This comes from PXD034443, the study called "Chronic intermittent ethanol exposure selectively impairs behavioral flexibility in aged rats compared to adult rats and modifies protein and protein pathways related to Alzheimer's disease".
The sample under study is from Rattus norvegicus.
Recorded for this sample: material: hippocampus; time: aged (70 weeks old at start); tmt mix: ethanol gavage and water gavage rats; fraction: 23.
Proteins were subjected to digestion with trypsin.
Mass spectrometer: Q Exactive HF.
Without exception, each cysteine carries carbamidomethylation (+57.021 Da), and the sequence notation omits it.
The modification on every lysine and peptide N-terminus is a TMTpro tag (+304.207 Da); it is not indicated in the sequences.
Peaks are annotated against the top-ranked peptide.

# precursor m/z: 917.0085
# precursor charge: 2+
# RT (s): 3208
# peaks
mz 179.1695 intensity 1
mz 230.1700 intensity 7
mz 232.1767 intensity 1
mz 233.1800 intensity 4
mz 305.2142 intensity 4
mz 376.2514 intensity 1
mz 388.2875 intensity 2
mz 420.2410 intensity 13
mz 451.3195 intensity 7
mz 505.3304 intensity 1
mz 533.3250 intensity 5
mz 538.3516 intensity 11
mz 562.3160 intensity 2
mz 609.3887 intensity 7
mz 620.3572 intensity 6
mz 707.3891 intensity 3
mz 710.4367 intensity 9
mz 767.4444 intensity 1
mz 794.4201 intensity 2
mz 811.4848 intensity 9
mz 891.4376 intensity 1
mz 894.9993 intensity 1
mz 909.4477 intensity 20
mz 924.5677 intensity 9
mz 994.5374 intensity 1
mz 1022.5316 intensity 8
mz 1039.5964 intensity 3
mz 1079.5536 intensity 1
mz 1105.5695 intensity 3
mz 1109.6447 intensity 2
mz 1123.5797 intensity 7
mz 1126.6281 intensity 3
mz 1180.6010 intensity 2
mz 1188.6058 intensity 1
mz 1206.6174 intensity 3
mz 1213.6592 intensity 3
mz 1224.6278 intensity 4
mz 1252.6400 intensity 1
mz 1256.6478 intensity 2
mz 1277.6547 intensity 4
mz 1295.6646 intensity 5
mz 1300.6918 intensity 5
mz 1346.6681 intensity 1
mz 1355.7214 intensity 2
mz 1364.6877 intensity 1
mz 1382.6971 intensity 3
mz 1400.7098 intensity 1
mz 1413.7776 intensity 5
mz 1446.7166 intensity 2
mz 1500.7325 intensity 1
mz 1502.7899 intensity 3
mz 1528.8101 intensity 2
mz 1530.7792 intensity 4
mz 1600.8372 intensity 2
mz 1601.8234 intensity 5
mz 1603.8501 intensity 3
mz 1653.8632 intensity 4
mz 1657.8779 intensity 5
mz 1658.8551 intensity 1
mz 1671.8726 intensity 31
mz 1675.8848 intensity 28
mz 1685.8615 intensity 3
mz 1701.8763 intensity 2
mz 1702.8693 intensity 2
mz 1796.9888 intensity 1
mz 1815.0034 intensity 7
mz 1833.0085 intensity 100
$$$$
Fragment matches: y1 at 451.3195 | y2 at 538.3516 | y3 at 609.3887 | y4 at 710.4367 | y5 at 811.4848 | y6 at 924.5677 | y7 at 1039.5964 | y8 at 1126.6281 | y9 at 1213.6592 | y10 at 1300.6918 | y11 at 1413.7776 | b1 at 420.2410 | b2 at 533.3250 | b3 at 620.3572 | b4 at 707.3891 | b5 at 794.4201 | b6 at 909.4477 | b7 at 1022.5316 | b8 at 1123.5797 | b9 at 1224.6278 | b10 at 1295.6646 | b11 at 1382.6971 | b6-H2O at 891.4376 | b8-H2O at 1105.5695 | b9-H2O at 1206.6174 | b10-H2O at 1277.6547 | b11-H2O at 1364.6877 | a2 at 505.3304 | a7 at 994.5374 | prec at 1833.0085 | tag ion at 305.2142
Rank 1: DLSSSDLTTASK, 0.99
Modified residues: only the fixed ones
Theoretical neutral mass: 1832.0024 Da
Error: +0.0 ppm
Matched intensity: 66%
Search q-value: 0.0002
Measured neutral mass: 1832.002 Da